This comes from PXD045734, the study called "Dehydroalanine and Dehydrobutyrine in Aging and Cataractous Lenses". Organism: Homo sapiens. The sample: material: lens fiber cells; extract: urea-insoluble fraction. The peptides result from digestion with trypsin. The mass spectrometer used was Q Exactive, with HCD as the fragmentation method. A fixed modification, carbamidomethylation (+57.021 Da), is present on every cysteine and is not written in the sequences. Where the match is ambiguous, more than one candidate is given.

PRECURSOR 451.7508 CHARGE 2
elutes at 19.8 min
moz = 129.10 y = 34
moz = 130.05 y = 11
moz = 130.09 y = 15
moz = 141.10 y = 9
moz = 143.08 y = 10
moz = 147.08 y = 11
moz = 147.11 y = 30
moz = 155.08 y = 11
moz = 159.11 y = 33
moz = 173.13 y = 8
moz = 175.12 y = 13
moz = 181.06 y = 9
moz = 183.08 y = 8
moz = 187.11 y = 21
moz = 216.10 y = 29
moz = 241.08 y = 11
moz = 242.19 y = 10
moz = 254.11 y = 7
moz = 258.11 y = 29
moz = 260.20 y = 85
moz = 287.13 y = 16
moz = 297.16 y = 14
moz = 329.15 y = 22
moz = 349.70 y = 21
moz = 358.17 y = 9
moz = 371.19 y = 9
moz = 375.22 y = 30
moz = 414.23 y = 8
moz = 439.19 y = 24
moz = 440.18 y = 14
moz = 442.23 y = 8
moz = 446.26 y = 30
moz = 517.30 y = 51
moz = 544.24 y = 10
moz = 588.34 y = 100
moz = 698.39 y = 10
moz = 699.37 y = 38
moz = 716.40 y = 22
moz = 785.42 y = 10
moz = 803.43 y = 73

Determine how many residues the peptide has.
9 residues.

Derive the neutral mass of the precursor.
The value is 901.487 Da, the product of (m/z − 1.00728) and 2.

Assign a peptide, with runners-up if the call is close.
* VSQAAADLK (confidence 99%)

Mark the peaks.
m/z 129.10: y1-H2O
m/z 130.09: y1-NH3
m/z 143.08: int(AA)
m/z 147.11: y1
m/z 159.11: a2
m/z 187.11: b2
m/z 216.10: int(SQ)
m/z 242.19: y2-H2O
m/z 258.11: int(AAD)
m/z 260.20: y2
m/z 287.13: int(SQA)
m/z 297.16: b3-H2O
m/z 329.15: int(AAAD)
m/z 349.70: y7-H2O++
m/z 358.17: int(SQAA)
m/z 371.19: int(AADL)
m/z 375.22: y3
m/z 446.26: y4
m/z 517.30: y5
m/z 588.34: y6
m/z 698.39: y7-H2O
m/z 699.37: y7-NH3
m/z 716.40: y7
m/z 785.42: y8-H2O
m/z 803.43: y8

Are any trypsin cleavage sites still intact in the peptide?
There are none.

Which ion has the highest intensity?
The identity of the m/z 588.34 peak is y6: the last 6 residues (AAADLK), charge 1+.